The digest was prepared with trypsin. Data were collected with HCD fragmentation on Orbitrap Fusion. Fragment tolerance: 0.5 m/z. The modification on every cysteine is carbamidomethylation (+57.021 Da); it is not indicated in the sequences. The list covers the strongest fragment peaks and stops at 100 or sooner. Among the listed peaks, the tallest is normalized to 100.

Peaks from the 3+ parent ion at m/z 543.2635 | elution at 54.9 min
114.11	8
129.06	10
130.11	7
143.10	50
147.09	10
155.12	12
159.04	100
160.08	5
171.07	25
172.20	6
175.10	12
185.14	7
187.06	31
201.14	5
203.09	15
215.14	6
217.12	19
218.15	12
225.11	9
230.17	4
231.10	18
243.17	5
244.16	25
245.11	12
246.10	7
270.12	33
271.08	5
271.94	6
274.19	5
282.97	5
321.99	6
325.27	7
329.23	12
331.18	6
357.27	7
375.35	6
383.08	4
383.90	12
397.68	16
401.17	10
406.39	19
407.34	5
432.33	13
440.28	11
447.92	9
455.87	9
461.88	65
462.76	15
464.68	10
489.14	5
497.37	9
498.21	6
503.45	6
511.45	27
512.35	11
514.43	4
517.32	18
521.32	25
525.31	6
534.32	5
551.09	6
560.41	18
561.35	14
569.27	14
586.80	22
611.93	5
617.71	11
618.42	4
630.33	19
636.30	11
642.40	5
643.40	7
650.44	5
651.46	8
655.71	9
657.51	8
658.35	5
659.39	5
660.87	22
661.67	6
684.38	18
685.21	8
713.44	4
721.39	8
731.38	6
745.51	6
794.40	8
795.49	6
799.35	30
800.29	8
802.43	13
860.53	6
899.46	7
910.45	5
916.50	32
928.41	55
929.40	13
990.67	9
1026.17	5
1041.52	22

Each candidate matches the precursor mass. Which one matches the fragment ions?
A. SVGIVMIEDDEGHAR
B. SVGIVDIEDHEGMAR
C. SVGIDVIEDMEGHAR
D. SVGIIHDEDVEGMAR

A. Compare the matched b and y ions: 18 for A, 12 for B, 12 for C and 10 for D.

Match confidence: 99%
What each peak is:
| m/z | ion |
|---|---|
| 175.10 | y1 |
| 440.28 | y4 |
| 569.27 | y5 |
| 684.38 | y6 |
| 799.35 | y7 |
| 928.41 | y8 |
| 464.68 | y8++ |
| 1041.52 | y9 |
| 586.80 | y10++ |
| 636.30 | y11++ |
| 721.39 | y13++ |
| 187.06 | b2 |
| 244.16 | b3 |
| 357.27 | b4 |
| 406.39 | b8-H2O++ |
| 159.04 | a2 |
| 329.23 | a4 |
| 521.32 | y9++ or b10-H2O++ |
| 685.21 | y6 M+1 |
| 800.29 | y7 M+1 |
| 929.40 | y8 M+1 |